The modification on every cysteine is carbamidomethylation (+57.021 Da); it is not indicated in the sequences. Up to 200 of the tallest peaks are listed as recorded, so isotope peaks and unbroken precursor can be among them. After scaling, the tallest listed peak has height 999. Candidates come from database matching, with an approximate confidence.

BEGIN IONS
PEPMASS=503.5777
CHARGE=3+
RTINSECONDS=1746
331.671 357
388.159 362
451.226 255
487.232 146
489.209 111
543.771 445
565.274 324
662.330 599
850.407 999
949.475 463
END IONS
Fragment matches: 451.226 = y3; 565.274 = y4; 662.330 = y5; 850.407 = y7; 949.475 = y8; 543.771 = y9(2+); 388.159 = SYH internal; 487.232 = SYHV internal; 489.209 = TSYH internal
Best match: ATSYHVSTPNFER
How sure: 99%
Elemental formula: C66H97N19O22; Theoretical neutral mass: 1507.7056 Da; Intensity explained: 91%; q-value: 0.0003; Residues the ladder does not order: A1-Y4, S7-T8, F11-R13

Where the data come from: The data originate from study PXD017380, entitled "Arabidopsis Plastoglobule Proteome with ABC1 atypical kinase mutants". The sample was obtained from Arabidopsis thaliana. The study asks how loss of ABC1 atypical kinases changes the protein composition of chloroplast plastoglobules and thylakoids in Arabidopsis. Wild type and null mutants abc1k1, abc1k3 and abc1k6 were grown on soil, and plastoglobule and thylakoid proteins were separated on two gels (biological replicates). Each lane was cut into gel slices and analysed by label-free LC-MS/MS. Recorded for this sample: strain: Col-0; time: 2.5 weeks growth; medium: soil, 16 hour photoperiod. The digest was prepared with trypsin. The instrument in this experiment was Q Exactive.